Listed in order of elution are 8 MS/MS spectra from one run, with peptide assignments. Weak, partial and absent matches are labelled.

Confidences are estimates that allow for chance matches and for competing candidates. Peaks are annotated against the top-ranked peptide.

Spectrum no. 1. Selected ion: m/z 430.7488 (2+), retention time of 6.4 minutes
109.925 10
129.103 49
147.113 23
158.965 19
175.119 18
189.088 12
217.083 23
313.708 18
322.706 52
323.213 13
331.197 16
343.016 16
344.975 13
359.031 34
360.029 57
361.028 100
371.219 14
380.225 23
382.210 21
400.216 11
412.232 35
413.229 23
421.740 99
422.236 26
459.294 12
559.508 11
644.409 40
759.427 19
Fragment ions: 147.113 -> y1 +K, 331.197 -> y3 +PS, 459.294 -> y4 +K, 644.409 -> y6 +GK, 322.706 -> y6++, 759.427 -> y7 +D, 380.225 -> y7++, 217.083 -> b2 +TD, 129.103 -> y1-H2O, 313.708 -> y6-H2O++, 371.219 -> y7-H2O++, 189.088 -> a2, 421.740 -> precursor-H2O++, 422.236 -> precursor-NH3++
Call: TDGKKPSK
Assignment confidence: confident
Precursor error: +7.8 ppm
Protein's organism: Methanococcus maripaludis
Precursor neutral mass: 859.483 Da

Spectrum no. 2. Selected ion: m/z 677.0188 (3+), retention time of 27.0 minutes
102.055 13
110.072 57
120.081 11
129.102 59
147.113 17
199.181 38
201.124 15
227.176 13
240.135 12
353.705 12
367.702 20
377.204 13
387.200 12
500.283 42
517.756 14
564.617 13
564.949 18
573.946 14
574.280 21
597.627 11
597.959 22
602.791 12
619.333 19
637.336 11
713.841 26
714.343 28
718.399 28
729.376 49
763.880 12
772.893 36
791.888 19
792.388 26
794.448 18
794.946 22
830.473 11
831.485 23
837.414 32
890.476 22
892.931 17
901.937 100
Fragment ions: 637.336 -> y10++, 729.376 -> y12++ +PS, 772.893 -> y13++ +S, 837.414 -> y14++ +E, 901.937 -> y15++ +E, 227.176 -> b2 +LI, 763.880 -> y13-H2O++, 892.931 -> y15-H2O++, 199.181 -> a2, 102.055 -> imm E
Call: LIEESPSPIMTEELRER
Assignment confidence: probable
Precursor error: +7.3 ppm
Protein's organism: Methanococcus maripaludis
Precursor neutral mass: 2028.035 Da
Further peaks fit a co-eluting peptide: RTEIPHANDTSFGVGHAPLSTTEKIVLETEK [z=5] - 147.113 -> y1, 377.204 -> y3, 387.200 -> b3, 500.283 -> b4, 619.333 -> y5, 718.399 -> y6, 831.485 -> y7

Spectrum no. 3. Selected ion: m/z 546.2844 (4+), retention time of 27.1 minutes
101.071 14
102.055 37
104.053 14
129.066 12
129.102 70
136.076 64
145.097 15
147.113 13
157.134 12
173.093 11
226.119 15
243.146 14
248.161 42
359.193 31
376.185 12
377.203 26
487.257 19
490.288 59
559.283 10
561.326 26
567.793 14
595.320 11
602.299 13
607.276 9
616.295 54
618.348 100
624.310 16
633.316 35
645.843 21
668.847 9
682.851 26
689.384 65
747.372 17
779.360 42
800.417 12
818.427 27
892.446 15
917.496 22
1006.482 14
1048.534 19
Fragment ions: 147.113 -> y1 +K, 248.161 -> y2 +T, 377.203 -> y3 +E, 490.288 -> y4 +L, 561.326 -> y5 +A, 618.348 -> y6 +G, 689.384 -> y7 +A, 818.427 -> y8 +E, 917.496 -> y9 +V, 1048.534 -> y10 +M, 645.843 -> y12++ +NK, 173.093 -> b2 +TA, 487.257 -> b5 +KGE, 616.295 -> b6 +E, 779.360 -> b7 +Y, 892.446 -> b8 +L, 1006.482 -> b9 +N, 567.793 -> b10++ +K, 633.316 -> b11++ +M, 682.851 -> b12++ +V, 747.372 -> b13++ +E, 129.102 -> y1-H2O, 359.193 -> y3-H2O, 800.417 -> y8-H2O, 559.283 -> b10-NH3++, 624.310 -> b11-H2O++, 145.097 -> a2, 101.071 -> AG-CO internal, 129.066 -> AG internal, 243.146 -> NK internal, 102.055 -> imm E, 104.053 -> imm M, 136.076 -> imm Y
Call: TAKGEEYLNKMVEAGALETK
Assignment confidence: possible
Next best: TAKGEEYLNKMVEAGAIETK, possible
Precursor neutral mass: 2181.108 Da

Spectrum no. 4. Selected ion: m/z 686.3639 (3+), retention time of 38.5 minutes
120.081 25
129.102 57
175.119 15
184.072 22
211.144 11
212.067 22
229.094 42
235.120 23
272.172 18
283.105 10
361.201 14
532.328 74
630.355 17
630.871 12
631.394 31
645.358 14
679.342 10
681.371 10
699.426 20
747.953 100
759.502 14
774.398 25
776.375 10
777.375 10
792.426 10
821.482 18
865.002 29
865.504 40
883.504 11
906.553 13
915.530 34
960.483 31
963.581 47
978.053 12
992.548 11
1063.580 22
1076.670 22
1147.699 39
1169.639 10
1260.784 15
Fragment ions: 175.119 -> y1 +R, 361.201 -> y2 +W, 776.375 -> y7, 883.504 -> b8, 865.504 -> b8-H2O
Call: RLGVSIQELGDIAATGDWR
Assignment confidence: possible
Precursor neutral mass: 2056.070 Da

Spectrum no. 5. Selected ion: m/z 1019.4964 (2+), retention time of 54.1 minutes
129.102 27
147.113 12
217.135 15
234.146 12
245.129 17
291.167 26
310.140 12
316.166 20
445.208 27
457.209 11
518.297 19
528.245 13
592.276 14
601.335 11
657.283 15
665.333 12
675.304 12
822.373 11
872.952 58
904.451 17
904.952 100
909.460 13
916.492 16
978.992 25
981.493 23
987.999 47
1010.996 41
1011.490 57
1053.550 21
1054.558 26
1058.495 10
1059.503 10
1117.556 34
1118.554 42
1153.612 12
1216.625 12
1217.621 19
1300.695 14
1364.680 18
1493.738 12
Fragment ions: 147.113 -> y1 +K, 234.146 -> y2 +S, 291.167 -> y3 +G, 518.297 -> y6 +GGL, 665.333 -> y7 +M[Oxidation], 909.460 -> y9 +ML, 1117.556 -> y11 +HA, 1216.625 -> y12 +V, 904.451 -> y17++, 675.304 -> b6, 822.373 -> b7 +F, 1058.495 -> b9 +VH, 129.102 -> y1-H2O, 601.335 -> y7-CH4SO, 916.492 -> y10-CH4SO, 1053.550 -> y11-CH4SO, 310.140 -> b3-H2O, 457.209 -> b4-H2O, 528.245 -> b5-H2O, 316.166 -> PFA internal, 445.208 -> PFAE internal, 592.276 -> PFAEF internal, 1054.558 -> y11-CH4SO M+1, 1059.503 -> b9 M+1, 1118.554 -> y11 M+1
Call: ETPFAEFVHAMLM[Oxidation]GGLGSK
Assignment confidence: probable
Precursor error: +4.1 ppm
Protein's organism: Methanococcus maripaludis
Precursor neutral mass: 2036.978 Da

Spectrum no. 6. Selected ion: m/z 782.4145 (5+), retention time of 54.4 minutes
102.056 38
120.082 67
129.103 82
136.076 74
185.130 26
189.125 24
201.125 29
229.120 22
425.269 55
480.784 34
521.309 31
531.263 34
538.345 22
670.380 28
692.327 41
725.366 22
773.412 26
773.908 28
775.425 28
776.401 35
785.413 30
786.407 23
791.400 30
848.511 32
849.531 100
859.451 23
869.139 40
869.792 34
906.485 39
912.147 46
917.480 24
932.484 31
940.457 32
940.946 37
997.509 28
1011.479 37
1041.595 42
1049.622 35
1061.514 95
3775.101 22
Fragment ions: 538.345 -> y4, 849.531 -> y7 +PLT, 425.269 -> y7++, 1049.622 -> y9 +AE, 869.139 -> y23+++, 912.147 -> y24+++ +E, 185.130 -> b2 +AL, 670.380 -> b6, 785.413 -> b7 +D, 932.484 -> b8 +F, 1061.514 -> b9 +E, 531.263 -> b9++, 480.784 -> y8-H2O++, 201.125 -> TV internal, 229.120 -> LD internal, 102.056 -> imm E, 120.082 -> imm F
Call: ALDKEIDFEIEGSDIELDRTVLDELAEPLTHLIR
Assignment confidence: probable
Precursor error: +6.6 ppm
Protein's organism: Methanococcus maripaludis
Precursor neutral mass: 3907.036 Da

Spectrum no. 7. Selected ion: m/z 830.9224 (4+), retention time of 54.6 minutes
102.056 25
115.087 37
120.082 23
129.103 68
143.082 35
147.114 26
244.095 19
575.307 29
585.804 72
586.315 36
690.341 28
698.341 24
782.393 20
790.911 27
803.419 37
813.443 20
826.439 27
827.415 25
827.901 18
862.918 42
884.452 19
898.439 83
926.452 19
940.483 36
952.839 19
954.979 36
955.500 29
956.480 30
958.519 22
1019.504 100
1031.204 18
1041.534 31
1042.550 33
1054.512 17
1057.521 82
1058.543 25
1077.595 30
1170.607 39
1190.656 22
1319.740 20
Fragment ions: 147.114 -> y1 +K, 575.307 -> y5, 690.341 -> y6 +D, 803.419 -> y7 +L, 956.480 -> y8 +H[Oxidation], 1057.521 -> y9 +T, 1170.607 -> y10 +L, 585.804 -> y10++, 958.519 -> y25+++, 1031.204 -> y27+++ +SM, 143.082 -> b2 +AA, 698.341 -> b7, 926.452 -> b9 +LD, 1054.512 -> b10 +Q, 827.415 -> b15++, 862.918 -> b16++ +A, 898.439 -> b17++ +A, 954.979 -> b18++ +L, 1019.504 -> b19++ +E, 129.103 -> y1-H2O, 115.087 -> a2, 826.439 -> precursor-H2O++++, 244.095 -> DQ internal, 102.056 -> imm E
Call: AASSMHLLDQQKDLDAALEILTH[Oxidation]LDGELEK
Assignment confidence: confident
Precursor error: -0.0 ppm
Protein's organism: Methanococcus maripaludis
Precursor neutral mass: 3319.660 Da

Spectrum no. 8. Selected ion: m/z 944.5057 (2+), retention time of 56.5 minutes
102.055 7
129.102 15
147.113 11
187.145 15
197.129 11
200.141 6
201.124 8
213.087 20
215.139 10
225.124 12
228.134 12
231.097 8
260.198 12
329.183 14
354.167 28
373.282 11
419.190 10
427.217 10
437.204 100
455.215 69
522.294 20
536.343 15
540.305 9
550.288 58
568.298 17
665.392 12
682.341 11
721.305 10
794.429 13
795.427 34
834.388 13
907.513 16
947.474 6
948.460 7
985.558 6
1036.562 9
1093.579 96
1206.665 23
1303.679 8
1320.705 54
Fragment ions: 147.113 -> y1 +K, 260.198 -> y2 +L, 373.282 -> y3 +I, 536.343 -> y4 +Y, 665.392 -> y5 +E, 794.429 -> y6 +E, 907.513 -> y7 +L, 1036.562 -> y8 +E, 1093.579 -> y9 +G, 1206.665 -> y10 +I, 1320.705 -> y11 +N, 225.124 -> b2 +[Gln->pyro-Glu]-QL, 354.167 -> b3 +E, 455.215 -> b4 +T, 568.298 -> b5 +I, 682.341 -> b6 +N, 795.427 -> b7 +I, 129.102 -> y1-H2O, 1303.679 -> y11-NH3, 437.204 -> b4-H2O, 550.288 -> b5-H2O, 197.129 -> a2, 427.217 -> a4, 540.305 -> a5, 187.145 -> TI-CO internal, 200.141 -> IN-CO internal, 213.087 -> ET-H2O internal, 215.139 -> TI internal, 228.134 -> IN internal, 231.097 -> ET internal, 329.183 -> TIN internal, 102.055 -> imm E
Call: [Gln->pyro-Glu]-QLETINIGELEEYILK
Assignment confidence: confident
Precursor error: +4.8 ppm
Protein's organism: Methanococcus maripaludis
Precursor neutral mass: 1886.997 Da

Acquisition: The study covers Nitratidesulfovibrio vulgaris str. Hildenborough and Methanococcus maripaludis S2. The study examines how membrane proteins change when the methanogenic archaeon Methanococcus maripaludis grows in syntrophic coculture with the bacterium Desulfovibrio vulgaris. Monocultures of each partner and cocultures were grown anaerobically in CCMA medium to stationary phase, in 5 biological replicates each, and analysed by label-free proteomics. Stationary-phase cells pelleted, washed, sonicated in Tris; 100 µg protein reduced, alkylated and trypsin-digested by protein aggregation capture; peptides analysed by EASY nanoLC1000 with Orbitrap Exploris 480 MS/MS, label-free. Recorded for this sample: treatment: monoculture; material: whole cells; medium: CCMA medium, anaerobic, 37 °C; time: stationary phase. The enzyme used for digestion was trypsin. The mass spectrometer used was Orbitrap Exploris 480, with HCD as the fragmentation method.